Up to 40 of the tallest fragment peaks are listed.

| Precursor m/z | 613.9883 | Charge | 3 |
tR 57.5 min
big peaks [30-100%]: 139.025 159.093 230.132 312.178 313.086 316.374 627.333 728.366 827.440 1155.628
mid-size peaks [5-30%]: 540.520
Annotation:
312.178 → y2
627.333 → y5
728.366 → y6
827.440 → y7
1155.628 → y10
230.132 → a2
159.093 → imm(W)
First choice: WAEAAGVTNIVTLSDHR - highly likely, 90%
Elemental formula: C80H126N24O26 | Calculated mass: 1838.9275 Da | Share of listed intensity explained: 75% | Bond coverage: 5 of 16 | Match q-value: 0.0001 | Source protein: Thiol peroxidase (C3Y92_17905, A0A4P6HS53) | Neutral mass: 1838.943 Da | Residues whose order the peaks leave open: W1-V7, T8-I10, L13-D15, H16-R17

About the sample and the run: Recorded for this sample: material: cells; genotype: wild type; treatment: electron donor: methanol; dose: 20 mM; medium: sulfate basal medium with cobalt and vitamin B12; time: mid-exponential phase. Digestion: trypsin. Measured on Orbitrap Exploris 480 (HCD).